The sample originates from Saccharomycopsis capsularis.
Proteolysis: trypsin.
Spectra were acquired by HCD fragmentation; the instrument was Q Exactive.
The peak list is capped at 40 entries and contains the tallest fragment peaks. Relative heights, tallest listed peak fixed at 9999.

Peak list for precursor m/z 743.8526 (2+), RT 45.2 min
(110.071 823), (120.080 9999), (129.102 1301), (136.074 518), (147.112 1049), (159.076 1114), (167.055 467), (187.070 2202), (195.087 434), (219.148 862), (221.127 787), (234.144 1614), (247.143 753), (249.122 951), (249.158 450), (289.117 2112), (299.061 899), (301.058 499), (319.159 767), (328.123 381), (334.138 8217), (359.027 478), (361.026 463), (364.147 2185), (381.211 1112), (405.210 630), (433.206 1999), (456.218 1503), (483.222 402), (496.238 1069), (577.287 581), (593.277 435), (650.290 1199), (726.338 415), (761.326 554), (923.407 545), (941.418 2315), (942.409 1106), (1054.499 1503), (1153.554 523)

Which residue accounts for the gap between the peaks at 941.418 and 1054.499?
The peaks are 113.081 apart, matching leucine or isoleucine (L/I) with residue mass 113.084.

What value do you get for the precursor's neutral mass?
First m/z − 1.00728, then × 2: 1485.691 Da.

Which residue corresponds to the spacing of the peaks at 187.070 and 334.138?
Spacing 147.068 -> phenylalanine (F), residue mass 147.068.

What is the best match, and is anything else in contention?
DAFVIYQGHHGDK
Certainty: near certain

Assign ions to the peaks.
110.071 imm. H | 120.080 imm. F | 129.102 y1-H2O | 136.074 imm. Y | 147.112 y1 | 159.076 a2 | 187.070 b2 | 195.087 int. GH | 219.148 int. FV-CO | 247.143 int. FV | 319.159 y3 | 334.138 b3 | 405.210 a4 | 433.206 b4 | 456.218 y4 | 577.287 y10 2+ | 593.277 y5 | 761.326 y7-NH3 | 923.407 y8-H2O | 941.418 y8 | 1054.499 y9

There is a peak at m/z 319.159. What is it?
The peak at m/z 319.159 belongs to y3, i.e. the last 3 residues (GDK), charge 1+.

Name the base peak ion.
That peak, m/z 120.080, is imm. F: the immonium ion of phenylalanine.

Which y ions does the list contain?
y1, y3, y4, y5, y8, y9 and y10.